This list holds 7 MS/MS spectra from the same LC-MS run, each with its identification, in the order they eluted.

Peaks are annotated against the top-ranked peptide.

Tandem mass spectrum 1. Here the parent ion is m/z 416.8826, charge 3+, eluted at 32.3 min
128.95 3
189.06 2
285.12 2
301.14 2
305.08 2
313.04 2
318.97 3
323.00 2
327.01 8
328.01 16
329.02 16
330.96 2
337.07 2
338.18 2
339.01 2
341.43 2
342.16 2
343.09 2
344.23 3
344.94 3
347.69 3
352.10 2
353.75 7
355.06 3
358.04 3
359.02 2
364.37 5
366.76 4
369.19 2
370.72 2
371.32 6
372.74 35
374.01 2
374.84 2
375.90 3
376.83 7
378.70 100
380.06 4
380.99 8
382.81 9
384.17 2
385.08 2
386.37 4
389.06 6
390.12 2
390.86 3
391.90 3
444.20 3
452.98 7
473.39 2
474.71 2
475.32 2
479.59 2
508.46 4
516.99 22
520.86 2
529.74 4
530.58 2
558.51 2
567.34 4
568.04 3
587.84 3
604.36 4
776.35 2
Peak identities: 378.70 (y10^3 or b7-H2O^2); 372.74 (y10-H2O^3); 516.99 (y9^2); 328.01 (b3-NH3); 452.98 (y8^2); 567.34 (y10^2); 604.36 (y5); 475.32 (y4); 301.14 (y3-H2O); 189.06 (a2)
ID: DTKKATERGWG, 0.99
Modifications: none
Monoisotopic mass: 1247.6258 Da
Bonds covered: 5 of 10
Protein match: Ribosome-associated protein oga1 (oga1, O42914)
Organism: Schizosaccharomyces pombe
Order not fixed by the main ion series: K4-T6, R8-G11

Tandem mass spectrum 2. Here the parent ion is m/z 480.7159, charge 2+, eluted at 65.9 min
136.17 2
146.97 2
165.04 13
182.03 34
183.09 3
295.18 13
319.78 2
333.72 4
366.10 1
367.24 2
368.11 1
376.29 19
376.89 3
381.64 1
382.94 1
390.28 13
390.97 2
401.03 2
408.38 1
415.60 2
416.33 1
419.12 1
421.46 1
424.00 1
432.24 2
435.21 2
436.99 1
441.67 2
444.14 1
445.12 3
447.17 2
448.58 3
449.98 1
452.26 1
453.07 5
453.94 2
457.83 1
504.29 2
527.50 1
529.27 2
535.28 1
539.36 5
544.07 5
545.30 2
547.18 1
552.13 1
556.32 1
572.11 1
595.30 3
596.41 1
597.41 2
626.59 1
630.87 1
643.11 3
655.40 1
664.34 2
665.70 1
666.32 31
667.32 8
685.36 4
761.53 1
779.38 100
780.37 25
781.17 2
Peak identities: 779.38 (b6); 182.03 (y1); 666.32 (b5); 780.37 (b6 iso1); 390.28 (b6^2); 165.04 (y1-NH3); 295.18 (y2); 667.32 (b5 iso1); 685.36 (y5); 595.30 (b4); 432.24 (b3); 596.41 (b4 iso1)
ID: DC(cam)RYAIY, 0.99
Modifications: carbamidomethylation on C2
Monoisotopic mass: 959.4171 Da
Bonds covered: 5 of 6
Protein match: Cofilin (cof1, P78929)
Organism: Schizosaccharomyces pombe
Order not fixed by the main ion series: D1-C2

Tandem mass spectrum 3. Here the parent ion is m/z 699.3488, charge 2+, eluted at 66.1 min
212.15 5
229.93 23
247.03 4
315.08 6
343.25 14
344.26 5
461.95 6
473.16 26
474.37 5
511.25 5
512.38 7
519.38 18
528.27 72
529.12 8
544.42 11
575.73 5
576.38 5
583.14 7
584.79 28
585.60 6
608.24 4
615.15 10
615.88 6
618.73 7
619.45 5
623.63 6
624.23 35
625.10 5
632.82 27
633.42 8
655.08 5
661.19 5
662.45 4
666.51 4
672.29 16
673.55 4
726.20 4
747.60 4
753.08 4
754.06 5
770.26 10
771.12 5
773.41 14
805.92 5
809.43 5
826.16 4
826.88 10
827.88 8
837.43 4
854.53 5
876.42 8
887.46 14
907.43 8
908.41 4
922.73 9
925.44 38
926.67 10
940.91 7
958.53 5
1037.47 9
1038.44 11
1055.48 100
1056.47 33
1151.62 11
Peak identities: 1055.48 (y10); 528.27 (y10^2); 925.44 (b9); 1056.47 (y10 iso1); 584.79 (y11^2); 632.82 (b12^2 or y12-H2O^2); 473.16 (y4); 229.93 (b2); 519.38 (y10-H2O^2); 672.29 (y6); 773.41 (y7); 343.25 (b3); 887.46 (y8); 1038.44 (y10-NH3); 1151.62 (b11 or y11-NH3); 544.42 (y5); 1037.47 (y10-H2O); 907.43 (b9-H2O); 315.08 (a3); 854.53 (b8); 958.53 (y9); 511.25 (b5); 212.15 (b2-H2O); 247.03 (y2); 837.43 (b8-NH3); 726.20 (b7); 608.24 (b6-NH3)
ID: DNLPANTKAPELD, 0.99
Modifications: none
Monoisotopic mass: 1396.6834 Da
Bonds covered: 9 of 12
Protein match: L-2-aminoadipate reductase (lys1, P40976)
Organism: Schizosaccharomyces pombe
Order not fixed by the main ion series: D1-N2, P10-E11, L12-D13

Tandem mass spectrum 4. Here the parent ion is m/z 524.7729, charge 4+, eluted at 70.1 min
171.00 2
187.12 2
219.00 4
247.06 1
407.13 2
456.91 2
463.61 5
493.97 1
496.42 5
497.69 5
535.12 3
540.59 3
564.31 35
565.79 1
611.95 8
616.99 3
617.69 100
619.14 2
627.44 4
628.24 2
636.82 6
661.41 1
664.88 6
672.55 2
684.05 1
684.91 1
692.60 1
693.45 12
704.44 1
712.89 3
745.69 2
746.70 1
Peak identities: 617.69 (y15^3); 564.31 (y14^3); 219.00 (a2); 407.13 (b3)
ID: DMC(cam)AEFLC(cam)KKLKIQSPK, 0.90
Modifications: carbamidomethylation on C3 and carbamidomethylation on C8
Monoisotopic mass: 2095.0628 Da
Bonds covered: 2 of 16
Protein match: Putative leucine--tRNA ligase, cytoplasmic (lrs1, Q10490)
Organism: Schizosaccharomyces pombe
Order not fixed by the main ion series: D1-M2, A4-K17

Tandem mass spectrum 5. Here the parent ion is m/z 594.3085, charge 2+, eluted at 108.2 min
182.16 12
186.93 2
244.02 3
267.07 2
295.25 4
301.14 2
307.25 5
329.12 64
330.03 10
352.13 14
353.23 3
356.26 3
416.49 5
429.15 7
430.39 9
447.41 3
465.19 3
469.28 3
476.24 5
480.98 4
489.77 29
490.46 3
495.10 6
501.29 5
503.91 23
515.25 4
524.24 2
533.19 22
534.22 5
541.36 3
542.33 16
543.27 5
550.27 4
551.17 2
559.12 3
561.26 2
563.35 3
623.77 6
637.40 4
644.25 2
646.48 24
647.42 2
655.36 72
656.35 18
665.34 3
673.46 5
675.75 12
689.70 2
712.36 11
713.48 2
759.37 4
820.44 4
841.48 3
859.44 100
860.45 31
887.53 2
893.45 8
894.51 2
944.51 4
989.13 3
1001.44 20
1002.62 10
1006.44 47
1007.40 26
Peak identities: 859.44 (b9); 655.36 (b7); 329.12 (y2); 1006.44 (b10); 860.45 (b9 iso1); 1007.40 (b10 iso1); 646.48 (y5); 503.91 (b10^2); 533.19 (y4); 1001.44 (y9); 656.35 (b7 iso1); 542.33 (b6); 182.16 (y1); 712.36 (b8); 1002.62 (y9 iso1); 430.39 (b9^2); 429.15 (b5); 501.29 (y9^2); 534.22 (y4 iso1); 476.24 (y3); 543.27 (b6 iso1); 515.25 (y4-H2O); 944.51 (y8); 759.37 (y6); 637.40 (b7-H2O); 244.02 (b3); 841.48 (b9-H2O); 647.42 (y5 iso1); 713.48 (b8 iso1); 887.53 (y7); 524.24 (b6-H2O); 301.14 (b4)
ID: DAGGKILGFFY, 0.99
Modifications: none
Monoisotopic mass: 1186.6023 Da
Bonds covered: 9 of 10
Protein match: Small ribosomal subunit protein uS8A (rps2201, P0CT58)
Organism: Schizosaccharomyces pombe
Order not fixed by the main ion series: D1-A2

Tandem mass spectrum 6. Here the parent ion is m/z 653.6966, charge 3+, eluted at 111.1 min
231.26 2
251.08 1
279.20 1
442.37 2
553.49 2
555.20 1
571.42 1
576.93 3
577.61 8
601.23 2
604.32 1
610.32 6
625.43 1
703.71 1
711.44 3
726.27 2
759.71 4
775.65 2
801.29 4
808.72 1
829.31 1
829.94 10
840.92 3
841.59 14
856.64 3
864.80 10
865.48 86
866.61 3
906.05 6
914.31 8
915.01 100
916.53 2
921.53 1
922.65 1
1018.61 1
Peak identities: 864.80 (b15^2); 829.94 (b14^2); 610.32 (b16^3); 801.29 (b13^2); 759.71 (y14^2); 711.44 (b5); 840.92 (y15^2)
ID: DYYIRPIKTVFGFGAVL, 0.90
Modifications: none
Monoisotopic mass: 1958.0666 Da
Bonds covered: 7 of 16
Protein match: Uncharacterized protein C1711.08 (SPBC1711.08, Q9P782)
Organism: Schizosaccharomyces pombe
Order not fixed by the main ion series: D1-Y2, I4-R5, P6-F13

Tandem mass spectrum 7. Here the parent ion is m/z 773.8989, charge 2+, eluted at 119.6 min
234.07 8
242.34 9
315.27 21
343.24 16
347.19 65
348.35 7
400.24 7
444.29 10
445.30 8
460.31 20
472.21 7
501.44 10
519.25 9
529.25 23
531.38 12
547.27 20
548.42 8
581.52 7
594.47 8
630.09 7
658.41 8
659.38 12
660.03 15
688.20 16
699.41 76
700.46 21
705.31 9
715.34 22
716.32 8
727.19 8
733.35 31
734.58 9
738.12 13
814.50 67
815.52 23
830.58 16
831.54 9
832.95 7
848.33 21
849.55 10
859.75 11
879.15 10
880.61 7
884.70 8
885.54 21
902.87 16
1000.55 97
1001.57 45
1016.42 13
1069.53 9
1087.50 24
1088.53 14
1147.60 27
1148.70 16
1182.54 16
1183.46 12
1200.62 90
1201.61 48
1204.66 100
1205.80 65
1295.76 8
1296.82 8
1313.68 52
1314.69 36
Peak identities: 1204.66 (y11); 1000.55 (y9); 1200.62 (b12); 699.41 (y7); 814.50 (y8); 1205.80 (y11 iso1); 347.19 (y3); 1313.68 (b13); 1201.61 (b12 iso1); 1001.57 (y9 iso1); 1314.69 (b13 iso1); 733.35 (b7); 1147.60 (y10); 1087.50 (b11); 529.25 (b6-H2O); 815.52 (y8 iso1); 715.34 (b7-H2O); 315.27 (a4); 848.33 (b8); 700.46 (y7 iso1); 547.27 (b6); 460.31 (y4); 1148.70 (y10 iso1); 343.24 (b4); 1182.54 (b12-H2O); 1088.53 (b11 iso1); 1016.42 (b10); 659.38 (y12^2); 1183.46 (b12-H2O iso1); 531.38 (y5); 519.25 (a6); 705.31 (a7); 1069.53 (b11-H2O); 234.07 (y2); 548.42 (b6 iso1); 716.32 (b7-H2O iso1); 1295.76 (b13-H2O); 400.24 (b5)
ID: DGGIGFWDPAAILKS, 0.99
Modifications: none
Monoisotopic mass: 1545.7827 Da
Bonds covered: 10 of 14
Protein match: Protein transport protein sec31 (sec31, O13637)
Organism: Schizosaccharomyces pombe
Order not fixed by the main ion series: D1-G3, P9-A10, K14-S15

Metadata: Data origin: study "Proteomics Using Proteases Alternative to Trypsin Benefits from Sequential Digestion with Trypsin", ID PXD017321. Taxonomy: Schizosaccharomyces pombe OY26. Sample details: strain: oy26; material: whole cell lysate; extract: in-gel digest with AspN. Digest: Asp-N. Instrument used: LTQ Orbitrap Elite. Fragmentation used: CID. Low-resolution MS/MS; allow 0.5 m/z on fragment masses.